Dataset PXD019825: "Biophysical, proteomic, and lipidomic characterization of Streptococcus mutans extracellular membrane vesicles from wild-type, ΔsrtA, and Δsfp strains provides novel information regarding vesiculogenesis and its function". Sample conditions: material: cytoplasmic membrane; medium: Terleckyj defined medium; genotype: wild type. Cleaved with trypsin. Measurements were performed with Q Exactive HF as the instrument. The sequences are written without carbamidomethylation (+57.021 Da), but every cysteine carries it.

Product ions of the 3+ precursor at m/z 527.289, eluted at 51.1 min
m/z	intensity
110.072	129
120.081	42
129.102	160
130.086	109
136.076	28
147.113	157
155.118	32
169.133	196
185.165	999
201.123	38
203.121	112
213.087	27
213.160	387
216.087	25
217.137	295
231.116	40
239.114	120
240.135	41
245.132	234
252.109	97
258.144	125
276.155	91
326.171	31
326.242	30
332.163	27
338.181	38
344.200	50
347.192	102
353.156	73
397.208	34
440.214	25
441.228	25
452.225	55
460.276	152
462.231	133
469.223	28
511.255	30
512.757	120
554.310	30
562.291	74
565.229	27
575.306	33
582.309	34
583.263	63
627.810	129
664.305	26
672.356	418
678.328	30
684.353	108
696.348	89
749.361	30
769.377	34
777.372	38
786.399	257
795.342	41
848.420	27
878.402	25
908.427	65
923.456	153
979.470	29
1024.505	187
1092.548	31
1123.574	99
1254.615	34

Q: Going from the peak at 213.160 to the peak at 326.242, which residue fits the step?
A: Measured gap 113.082 versus residue mass 113.084: a match to leucine or isoleucine (L/I).

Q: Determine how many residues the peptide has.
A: 14 amino acid residues.

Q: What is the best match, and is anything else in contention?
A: {"LVIMVTHNPDLAEK": "99%"}

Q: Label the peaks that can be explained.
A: 147.113 (y1), 276.155 (y2), 347.192 (y3), 460.276 (y4), 575.306 (y5), 672.356 (y6), 786.399 (y7), 923.456 (y8), 462.231 (y8^2), 1024.505 (y9), 512.757 (y9^2), 1123.574 (y10), 562.291 (y10^2), 1254.615 (y11), 627.810 (y11^2), 684.353 (y12^2), 213.160 (b2), 326.242 (b3), 129.102 (y1-H2O), 130.086 (y1-NH3), 258.144 (y2-H2O), 769.377 (y7-NH3), 185.165 (a2), 201.123 (internal-VT), 203.121 (internal-MV-CO), 213.087 (internal-PD), 217.137 (internal-IM-CO), 231.116 (internal-MV), 239.114 (internal-TH), 245.132 (internal-IM), 252.109 (internal-HN), 326.171 (internal-PDL), 332.163 (internal-MVT), 338.181 (internal-VTH), 344.200 (internal-VIM), 353.156 (internal-THN), 397.208 (internal-PDLA), 440.214 (internal-NPDL), 452.225 (internal-VTHN), 469.223 (internal-MVTH), 110.072 (H immonium)

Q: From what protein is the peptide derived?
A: ATP-binding cassette domain-containing protein (IGS65_001580, A0AAX1K491), residues 192 to 205; number of other genes with the same peptide: 1.